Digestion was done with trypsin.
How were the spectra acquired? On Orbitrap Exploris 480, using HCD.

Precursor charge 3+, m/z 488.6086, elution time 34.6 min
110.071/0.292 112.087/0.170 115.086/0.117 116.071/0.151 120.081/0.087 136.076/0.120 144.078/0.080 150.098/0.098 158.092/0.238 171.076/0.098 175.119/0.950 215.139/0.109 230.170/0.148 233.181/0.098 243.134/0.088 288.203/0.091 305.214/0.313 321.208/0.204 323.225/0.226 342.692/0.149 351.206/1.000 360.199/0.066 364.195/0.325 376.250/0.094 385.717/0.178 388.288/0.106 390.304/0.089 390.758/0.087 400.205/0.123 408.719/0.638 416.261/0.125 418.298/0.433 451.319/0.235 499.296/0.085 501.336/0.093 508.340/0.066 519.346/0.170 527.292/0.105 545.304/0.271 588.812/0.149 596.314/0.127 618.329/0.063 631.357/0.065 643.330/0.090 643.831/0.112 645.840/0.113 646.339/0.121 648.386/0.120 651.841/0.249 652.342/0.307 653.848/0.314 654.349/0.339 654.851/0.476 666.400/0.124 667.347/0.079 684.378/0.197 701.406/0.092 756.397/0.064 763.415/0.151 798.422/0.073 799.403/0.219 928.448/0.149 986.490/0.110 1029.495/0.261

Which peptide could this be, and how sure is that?
(tmtpro)-LTEDREQIR - 99%

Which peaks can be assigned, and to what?
175.119 (y1), 288.203 (y2), 416.261 (y3), 545.304 (y4), 701.406 (y5), 351.206 (y5^2+), 408.719 (y6^2+), 418.298 (b1), 519.346 (b2), 648.386 (b3), 763.415 (b4), 588.812 (b7^2+), 158.092 (y1-NH3), 527.292 (y4-H2O), 684.378 (y5-NH3), 342.692 (y5-NH3^2+), 798.422 (y6-H2O), 799.403 (y6-NH3), 400.205 (y6-NH3^2+), 928.448 (y7-NH3), 1029.495 (y8-NH3), 501.336 (b2-H2O), 390.304 (a1), 112.087 (imm(R-NH3)), 305.214 (tag ion)